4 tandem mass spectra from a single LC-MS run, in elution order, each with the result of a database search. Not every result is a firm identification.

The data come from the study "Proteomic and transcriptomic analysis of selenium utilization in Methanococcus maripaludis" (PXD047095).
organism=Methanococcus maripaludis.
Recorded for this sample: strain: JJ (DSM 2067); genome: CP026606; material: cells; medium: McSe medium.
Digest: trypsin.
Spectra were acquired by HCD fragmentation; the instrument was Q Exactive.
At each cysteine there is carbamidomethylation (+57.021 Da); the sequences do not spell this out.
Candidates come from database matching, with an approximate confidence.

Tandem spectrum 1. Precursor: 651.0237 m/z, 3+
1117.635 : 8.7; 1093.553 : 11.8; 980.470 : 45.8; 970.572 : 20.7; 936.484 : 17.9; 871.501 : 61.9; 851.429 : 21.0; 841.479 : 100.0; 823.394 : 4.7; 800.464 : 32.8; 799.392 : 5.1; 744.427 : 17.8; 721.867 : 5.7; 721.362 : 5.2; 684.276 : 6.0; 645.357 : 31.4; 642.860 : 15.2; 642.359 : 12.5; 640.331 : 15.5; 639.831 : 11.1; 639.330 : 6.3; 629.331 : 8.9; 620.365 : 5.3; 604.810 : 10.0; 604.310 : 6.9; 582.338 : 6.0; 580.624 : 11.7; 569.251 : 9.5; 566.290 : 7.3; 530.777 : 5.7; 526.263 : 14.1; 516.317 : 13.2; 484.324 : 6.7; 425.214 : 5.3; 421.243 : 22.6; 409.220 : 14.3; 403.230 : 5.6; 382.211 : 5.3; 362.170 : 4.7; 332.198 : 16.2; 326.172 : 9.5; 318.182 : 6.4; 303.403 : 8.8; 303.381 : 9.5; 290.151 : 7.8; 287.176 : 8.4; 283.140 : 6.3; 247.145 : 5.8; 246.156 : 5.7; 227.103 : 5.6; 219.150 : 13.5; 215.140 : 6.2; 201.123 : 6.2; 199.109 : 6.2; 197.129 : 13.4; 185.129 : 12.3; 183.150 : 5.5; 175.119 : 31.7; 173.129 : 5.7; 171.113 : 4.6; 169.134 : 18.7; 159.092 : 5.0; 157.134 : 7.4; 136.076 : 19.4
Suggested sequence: (carb)-LERTPIDEIPVEIVER (prob. 40%) / none of these (prob. 60%)
Peaks accounted for:
1117.635 : 8.7 <n/a>; 1093.553 : 11.8 <b9-NH3>; 980.470 : 45.8 <b8-NH3>; 970.572 : 20.7 <n/a>; 936.484 : 17.9 <n/a>; 871.501 : 61.9 <n/a>; 851.429 : 21.0 <b7-NH3>; 841.479 : 100.0 <y7>; 823.394 : 4.7 <n/a>; 800.464 : 32.8 <n/a>; 799.392 : 5.1 <n/a>; 744.427 : 17.8 <y6>; 721.867 : 5.7 <n/a>; 721.362 : 5.2 <n/a>; 684.276 : 6.0 <n/a>; 645.357 : 31.4 <y5>; 642.860 : 15.2 <n/a>; 642.359 : 12.5 <n/a>; 640.331 : 15.5 <n/a>; 639.831 : 11.1 <n/a>; 639.330 : 6.3 <n/a>; 629.331 : 8.9 <n/a>; 620.365 : 5.3 <n/a>; 604.810 : 10.0 <n/a>; 604.310 : 6.9 <n/a>; 582.338 : 6.0 <n/a>; 580.624 : 11.7 <n/a>; 569.251 : 9.5 <n/a>; 566.290 : 7.3 <n/a>; 530.777 : 5.7 <n/a>; 526.263 : 14.1 <b4-NH3>; 516.317 : 13.2 <y4>; 484.324 : 6.7 <n/a>; 425.214 : 5.3 <b3-NH3>; 421.243 : 22.6 <y7++>; 409.220 : 14.3 <n/a>; 403.230 : 5.6 <y3>; 382.211 : 5.3 <n/a>; 362.170 : 4.7 <n/a>; 332.198 : 16.2 <n/a>; 326.172 : 9.5 <int PID>; 318.182 : 6.4 <n/a>; 303.403 : 8.8 <n/a>; 303.381 : 9.5 <n/a>; 290.151 : 7.8 <n/a>; 287.176 : 8.4 <n/a>; 283.140 : 6.3 <n/a>; 247.145 : 5.8 <n/a>; 246.156 : 5.7 <n/a>; 227.103 : 5.6 <n/a>; 219.150 : 13.5 <n/a>; 215.140 : 6.2 <n/a>; 201.123 : 6.2 <n/a>; 199.109 : 6.2 <n/a>; 197.129 : 13.4 <n/a>; 185.129 : 12.3 <n/a>; 183.150 : 5.5 <n/a>; 175.119 : 31.7 <y1>; 173.129 : 5.7 <n/a>; 171.113 : 4.6 <n/a>; 169.134 : 18.7 <n/a>; 159.092 : 5.0 <n/a>; 157.134 : 7.4 <n/a>; 136.076 : 19.4 <n/a>

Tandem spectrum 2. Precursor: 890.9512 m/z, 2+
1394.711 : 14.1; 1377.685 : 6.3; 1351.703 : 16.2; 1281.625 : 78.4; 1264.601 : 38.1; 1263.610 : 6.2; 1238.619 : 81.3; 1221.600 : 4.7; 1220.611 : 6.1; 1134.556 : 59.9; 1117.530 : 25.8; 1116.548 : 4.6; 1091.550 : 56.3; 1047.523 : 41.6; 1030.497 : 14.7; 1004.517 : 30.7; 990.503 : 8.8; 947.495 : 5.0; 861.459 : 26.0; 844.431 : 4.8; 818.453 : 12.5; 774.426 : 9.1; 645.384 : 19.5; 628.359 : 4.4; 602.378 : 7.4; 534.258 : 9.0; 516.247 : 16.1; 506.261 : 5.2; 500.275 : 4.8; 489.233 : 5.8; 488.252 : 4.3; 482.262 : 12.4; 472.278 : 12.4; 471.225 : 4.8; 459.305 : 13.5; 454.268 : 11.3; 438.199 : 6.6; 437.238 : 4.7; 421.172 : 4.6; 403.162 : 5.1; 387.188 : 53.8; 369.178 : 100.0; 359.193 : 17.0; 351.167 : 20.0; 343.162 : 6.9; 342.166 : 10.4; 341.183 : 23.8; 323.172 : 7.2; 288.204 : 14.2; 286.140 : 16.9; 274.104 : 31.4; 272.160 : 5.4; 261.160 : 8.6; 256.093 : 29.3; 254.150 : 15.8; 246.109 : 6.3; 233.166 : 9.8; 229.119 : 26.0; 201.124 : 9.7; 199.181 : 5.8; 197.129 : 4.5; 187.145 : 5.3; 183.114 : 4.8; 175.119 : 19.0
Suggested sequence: IDGTIFSGESEWK(carb)LR (prob. 90%)
Peaks accounted for:
1394.711 : 14.1 <y11>; 1377.685 : 6.3 <y11-NH3>; 1351.703 : 16.2 <n/a>; 1281.625 : 78.4 <y10>; 1264.601 : 38.1 <y10-NH3>; 1263.610 : 6.2 <y10-H2O>; 1238.619 : 81.3 <n/a>; 1221.600 : 4.7 <n/a>; 1220.611 : 6.1 <n/a>; 1134.556 : 59.9 <y9>; 1117.530 : 25.8 <y9-NH3>; 1116.548 : 4.6 <y9-H2O>; 1091.550 : 56.3 <n/a>; 1047.523 : 41.6 <y8>; 1030.497 : 14.7 <y8-NH3>; 1004.517 : 30.7 <n/a>; 990.503 : 8.8 <y7>; 947.495 : 5.0 <n/a>; 861.459 : 26.0 <y6>; 844.431 : 4.8 <y6-NH3>; 818.453 : 12.5 <n/a>; 774.426 : 9.1 <y5>; 645.384 : 19.5 <y4>; 628.359 : 4.4 <y4-NH3>; 602.378 : 7.4 <n/a>; 534.258 : 9.0 <n/a>; 516.247 : 16.1 <n/a>; 506.261 : 5.2 <n/a>; 500.275 : 4.8 <b5>; 489.233 : 5.8 <n/a>; 488.252 : 4.3 <n/a>; 482.262 : 12.4 <b5-H2O>; 472.278 : 12.4 <a5>; 471.225 : 4.8 <n/a>; 459.305 : 13.5 <y3>; 454.268 : 11.3 <n/a>; 438.199 : 6.6 <n/a>; 437.238 : 4.7 <n/a>; 421.172 : 4.6 <int FSGE>; 403.162 : 5.1 <int SEW>; 387.188 : 53.8 <b4>; 369.178 : 100.0 <b4-H2O>; 359.193 : 17.0 <a4>; 351.167 : 20.0 <n/a>; 343.162 : 6.9 <n/a>; 342.166 : 10.4 <n/a>; 341.183 : 23.8 <n/a>; 323.172 : 7.2 <n/a>; 288.204 : 14.2 <y2>; 286.140 : 16.9 <b3>; 274.104 : 31.4 <int DGT>; 272.160 : 5.4 <int GTI>; 261.160 : 8.6 <int IF>; 256.093 : 29.3 <int DGT-H2O>; 254.150 : 15.8 <int GTI-H2O>; 246.109 : 6.3 <n/a>; 233.166 : 9.8 <int IF-CO>; 229.119 : 26.0 <b2>; 201.124 : 9.7 <a2>; 199.181 : 5.8 <n/a>; 197.129 : 4.5 <n/a>; 187.145 : 5.3 <n/a>; 183.114 : 4.8 <n/a>; 175.119 : 19.0 <y1>

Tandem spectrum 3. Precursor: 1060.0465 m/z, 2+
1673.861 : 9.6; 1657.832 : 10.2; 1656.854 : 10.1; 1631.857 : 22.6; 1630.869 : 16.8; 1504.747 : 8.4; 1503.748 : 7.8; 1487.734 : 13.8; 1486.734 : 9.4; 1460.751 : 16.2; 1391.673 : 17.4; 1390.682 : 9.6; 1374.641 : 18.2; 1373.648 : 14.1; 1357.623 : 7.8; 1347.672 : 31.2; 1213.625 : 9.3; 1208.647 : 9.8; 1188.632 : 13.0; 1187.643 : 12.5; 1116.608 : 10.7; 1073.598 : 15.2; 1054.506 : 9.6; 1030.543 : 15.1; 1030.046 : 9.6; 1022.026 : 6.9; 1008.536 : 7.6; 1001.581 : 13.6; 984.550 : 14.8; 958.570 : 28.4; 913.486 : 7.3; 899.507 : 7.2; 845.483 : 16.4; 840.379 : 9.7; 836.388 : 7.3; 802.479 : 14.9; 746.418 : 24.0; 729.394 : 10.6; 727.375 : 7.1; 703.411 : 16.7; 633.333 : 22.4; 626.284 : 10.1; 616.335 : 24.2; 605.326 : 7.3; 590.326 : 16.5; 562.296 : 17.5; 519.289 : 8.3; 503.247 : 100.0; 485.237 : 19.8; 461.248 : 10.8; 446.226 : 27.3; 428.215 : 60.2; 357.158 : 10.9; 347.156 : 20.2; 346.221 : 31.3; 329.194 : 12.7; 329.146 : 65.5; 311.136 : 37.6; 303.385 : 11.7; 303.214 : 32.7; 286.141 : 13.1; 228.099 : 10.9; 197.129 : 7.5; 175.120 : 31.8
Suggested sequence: KFPTAKYEVTIVDCPGHR picked at isotope +1 (prob. 55%) / none of these (prob. 45%)
Peaks accounted for:
1673.861 : 9.6 <n/a>; 1657.832 : 10.2 <n/a>; 1656.854 : 10.1 <n/a>; 1631.857 : 22.6 <n/a>; 1630.869 : 16.8 <n/a>; 1504.747 : 8.4 <n/a>; 1503.748 : 7.8 <n/a>; 1487.734 : 13.8 <n/a>; 1486.734 : 9.4 <n/a>; 1460.751 : 16.2 <n/a>; 1391.673 : 17.4 <n/a>; 1390.682 : 9.6 <n/a>; 1374.641 : 18.2 <n/a>; 1373.648 : 14.1 <n/a>; 1357.623 : 7.8 <n/a>; 1347.672 : 31.2 <n/a>; 1213.625 : 9.3 <n/a>; 1208.647 : 9.8 <n/a>; 1188.632 : 13.0 <n/a>; 1187.643 : 12.5 <n/a>; 1116.608 : 10.7 <n/a>; 1073.598 : 15.2 <n/a>; 1054.506 : 9.6 <y9>; 1030.543 : 15.1 <n/a>; 1030.046 : 9.6 <n/a>; 1022.026 : 6.9 <n/a>; 1008.536 : 7.6 <n/a>; 1001.581 : 13.6 <n/a>; 984.550 : 14.8 <n/a>; 958.570 : 28.4 <n/a>; 913.486 : 7.3 <n/a>; 899.507 : 7.2 <n/a>; 845.483 : 16.4 <n/a>; 840.379 : 9.7 <y7>; 836.388 : 7.3 <n/a>; 802.479 : 14.9 <n/a>; 746.418 : 24.0 <n/a>; 729.394 : 10.6 <n/a>; 727.375 : 7.1 <n/a>; 703.411 : 16.7 <n/a>; 633.333 : 22.4 <n/a>; 626.284 : 10.1 <y5>; 616.335 : 24.2 <n/a>; 605.326 : 7.3 <n/a>; 590.326 : 16.5 <n/a>; 562.296 : 17.5 <n/a>; 519.289 : 8.3 <n/a>; 503.247 : 100.0 <n/a>; 485.237 : 19.8 <n/a>; 461.248 : 10.8 <n/a>; 446.226 : 27.3 <n/a>; 428.215 : 60.2 <n/a>; 357.158 : 10.9 <n/a>; 347.156 : 20.2 <n/a>; 346.221 : 31.3 <n/a>; 329.194 : 12.7 <n/a>; 329.146 : 65.5 <n/a>; 311.136 : 37.6 <n/a>; 303.385 : 11.7 <n/a>; 303.214 : 32.7 <n/a>; 286.141 : 13.1 <n/a>; 228.099 : 10.9 <n/a>; 197.129 : 7.5 <n/a>; 175.120 : 31.8 <y1>

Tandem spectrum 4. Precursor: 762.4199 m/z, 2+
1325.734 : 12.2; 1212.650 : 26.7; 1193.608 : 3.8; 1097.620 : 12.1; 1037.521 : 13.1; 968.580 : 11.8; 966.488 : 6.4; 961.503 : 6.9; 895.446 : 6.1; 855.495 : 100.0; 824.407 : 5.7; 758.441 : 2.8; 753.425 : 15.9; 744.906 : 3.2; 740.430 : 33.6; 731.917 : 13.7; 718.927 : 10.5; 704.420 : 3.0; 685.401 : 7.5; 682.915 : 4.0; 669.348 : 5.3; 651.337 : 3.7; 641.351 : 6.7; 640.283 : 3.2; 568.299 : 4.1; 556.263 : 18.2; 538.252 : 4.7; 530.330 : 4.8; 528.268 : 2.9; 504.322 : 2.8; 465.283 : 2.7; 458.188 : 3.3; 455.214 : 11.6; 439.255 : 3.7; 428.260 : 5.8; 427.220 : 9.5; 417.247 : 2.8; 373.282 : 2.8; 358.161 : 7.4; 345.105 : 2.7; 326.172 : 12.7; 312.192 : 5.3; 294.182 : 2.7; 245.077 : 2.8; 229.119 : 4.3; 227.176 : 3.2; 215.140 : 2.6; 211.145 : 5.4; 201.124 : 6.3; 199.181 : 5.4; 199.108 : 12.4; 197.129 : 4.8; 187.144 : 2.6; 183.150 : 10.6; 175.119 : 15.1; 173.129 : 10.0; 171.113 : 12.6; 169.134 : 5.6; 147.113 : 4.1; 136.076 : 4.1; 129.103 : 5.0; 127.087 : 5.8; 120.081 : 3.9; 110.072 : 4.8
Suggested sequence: TPIDEIPVEIVE(me)R (prob. 85%) / none of these (prob. 15%)
Peaks accounted for:
1325.734 : 12.2 <y11>; 1212.650 : 26.7 <y10>; 1193.608 : 3.8 <n/a>; 1097.620 : 12.1 <y9>; 1037.521 : 13.1 <n/a>; 968.580 : 11.8 <y8>; 966.488 : 6.4 <n/a>; 961.503 : 6.9 <n/a>; 895.446 : 6.1 <n/a>; 855.495 : 100.0 <y7>; 824.407 : 5.7 <n/a>; 758.441 : 2.8 <y6>; 753.425 : 15.9 <n/a>; 744.906 : 3.2 <n/a>; 740.430 : 33.6 <y6-H2O>; 731.917 : 13.7 <n/a>; 718.927 : 10.5 <n/a>; 704.420 : 3.0 <n/a>; 685.401 : 7.5 <n/a>; 682.915 : 4.0 <n/a>; 669.348 : 5.3 <b6>; 651.337 : 3.7 <b6-H2O>; 641.351 : 6.7 <a6>; 640.283 : 3.2 <n/a>; 568.299 : 4.1 <int PIDEI>; 556.263 : 18.2 <b5>; 538.252 : 4.7 <b5-H2O>; 530.330 : 4.8 <y4>; 528.268 : 2.9 <a5>; 504.322 : 2.8 <n/a>; 465.283 : 2.7 <n/a>; 458.188 : 3.3 <n/a>; 455.214 : 11.6 <int PIDE>; 439.255 : 3.7 <int EIPV>; 428.260 : 5.8 <n/a>; 427.220 : 9.5 <b4>; 417.247 : 2.8 <y3>; 373.282 : 2.8 <n/a>; 358.161 : 7.4 <int IDE>; 345.105 : 2.7 <n/a>; 326.172 : 12.7 <int PID>; 312.192 : 5.3 <b3>; 294.182 : 2.7 <b3-H2O>; 245.077 : 2.8 <int DE>; 229.119 : 4.3 <int ID>; 227.176 : 3.2 <n/a>; 215.140 : 2.6 <n/a>; 211.145 : 5.4 <int PI>; 201.124 : 6.3 <int ID-CO>; 199.181 : 5.4 <n/a>; 199.108 : 12.4 <b2>; 197.129 : 4.8 <int PV>; 187.144 : 2.6 <n/a>; 183.150 : 10.6 <int PI-CO>; 175.119 : 15.1 <y1>; 173.129 : 10.0 <n/a>; 171.113 : 12.6 <a2>; 169.134 : 5.6 <int PV-CO>; 147.113 : 4.1 <n/a>; 136.076 : 4.1 <n/a>; 129.103 : 5.0 <n/a>; 127.087 : 5.8 <n/a>; 120.081 : 3.9 <n/a>; 110.072 : 4.8 <n/a>